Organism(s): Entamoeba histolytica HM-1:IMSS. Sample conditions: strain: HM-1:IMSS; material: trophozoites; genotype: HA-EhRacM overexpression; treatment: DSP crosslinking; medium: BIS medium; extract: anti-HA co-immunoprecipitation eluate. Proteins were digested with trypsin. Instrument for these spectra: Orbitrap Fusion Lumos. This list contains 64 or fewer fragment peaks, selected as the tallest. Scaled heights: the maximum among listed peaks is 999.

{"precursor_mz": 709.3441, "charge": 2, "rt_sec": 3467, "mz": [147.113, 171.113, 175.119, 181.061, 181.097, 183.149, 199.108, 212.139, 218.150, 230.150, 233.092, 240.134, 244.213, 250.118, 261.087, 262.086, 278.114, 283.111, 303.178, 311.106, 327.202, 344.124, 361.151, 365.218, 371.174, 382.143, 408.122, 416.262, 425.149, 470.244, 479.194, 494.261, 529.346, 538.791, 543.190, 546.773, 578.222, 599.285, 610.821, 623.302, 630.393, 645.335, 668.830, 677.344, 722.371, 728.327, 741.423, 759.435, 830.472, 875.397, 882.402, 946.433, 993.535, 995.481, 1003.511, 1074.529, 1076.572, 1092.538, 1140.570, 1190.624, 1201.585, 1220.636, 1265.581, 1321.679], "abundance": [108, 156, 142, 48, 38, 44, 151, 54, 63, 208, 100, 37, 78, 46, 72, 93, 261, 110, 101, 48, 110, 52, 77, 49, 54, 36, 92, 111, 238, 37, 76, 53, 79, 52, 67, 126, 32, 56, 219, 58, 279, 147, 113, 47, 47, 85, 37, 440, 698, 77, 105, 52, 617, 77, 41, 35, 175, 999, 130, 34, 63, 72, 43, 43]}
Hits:
- YNM(ox)YAETLLQR	99%
Modified residues: oxidation on M3
Molecular formula: C62H96N16O20S
Calculated mass: 1416.6708 Da
Mass error: +2.0 ppm
Intensity explained: 49%
Backbone bonds with an ion: 9 of 10
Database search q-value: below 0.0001
Neutral mass: 1416.674 Da
Order taken from the database: Y1-N2
Ion assignments: 175.119 = y1, 250.118 = a2, 261.087 = b2-NH3, 262.086 = internal-NM(ox), 278.114 = b2, 283.111 = internal-M(ox)Y-CO, 303.178 = y2, 311.106 = internal-M(ox)Y, 361.151 = b3-CH4SO, 382.143 = internal-M(ox)YA, 408.122 = b3-NH3, 416.262 = y3, 425.149 = b3, 529.346 = y4, 630.393 = y5, 677.344 = prec-CH4SO++, 741.423 = y6-H2O, 759.435 = y6, 830.472 = y7, 993.535 = y8, 1076.572 = y9-CH4SO, 1140.570 = y9, 1190.624 = y10-CH4SO